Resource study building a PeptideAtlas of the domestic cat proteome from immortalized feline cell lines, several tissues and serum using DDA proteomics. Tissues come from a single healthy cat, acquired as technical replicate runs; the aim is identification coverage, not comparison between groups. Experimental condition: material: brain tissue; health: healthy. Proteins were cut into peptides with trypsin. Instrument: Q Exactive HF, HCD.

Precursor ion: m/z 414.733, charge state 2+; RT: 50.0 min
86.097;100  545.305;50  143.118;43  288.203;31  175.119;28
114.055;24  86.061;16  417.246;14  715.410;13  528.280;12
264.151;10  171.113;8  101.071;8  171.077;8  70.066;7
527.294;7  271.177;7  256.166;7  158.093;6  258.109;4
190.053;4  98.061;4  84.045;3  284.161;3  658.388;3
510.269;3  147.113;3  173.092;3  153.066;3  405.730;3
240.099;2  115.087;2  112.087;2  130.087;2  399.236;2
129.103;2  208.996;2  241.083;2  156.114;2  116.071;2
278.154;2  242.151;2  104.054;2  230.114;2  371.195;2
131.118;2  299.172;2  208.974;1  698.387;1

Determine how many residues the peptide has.
7 residues in total.

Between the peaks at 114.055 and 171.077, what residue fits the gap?
Observed difference: 57.022. Matching residue: glycine (G). Residue mass: 57.021.

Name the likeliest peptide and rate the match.
[Acetyl]-AGLQELR (secure, 99%)

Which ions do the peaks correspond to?
- 84.045: E-H2O immonium
- 86.061: a(1)
- 86.097: L/I immonium
- 101.071: Q immonium
- 112.087: R-NH3 immonium
- 114.055: b(1)
- 143.118: internal GL-CO
- 153.066: b(2)-H2O
- 158.093: y(1)-NH3
- 171.077: b(2)
- 171.113: internal GL
- 175.119: y(1)
- 230.114: internal QE-CO
- 240.099: internal QE-H2O
- 242.151: internal LQ
- 256.166: a(3)
- 258.109: internal QE
- 264.151: y(4)-H2O²⁺
- 271.177: y(2)-NH3
- 284.161: b(3)
- 288.203: y(2)
- 299.172: internal GLQ
- 371.195: internal LQE
- 399.236: y(3)-H2O
- 405.730: parent-H2O²⁺
- 417.246: y(3)
- 527.294: y(4)-H2O
- 528.280: y(4)-NH3
- 545.305: y(4)
- 658.388: y(5)
- 698.387: y(6)-NH3
- 715.410: y(6)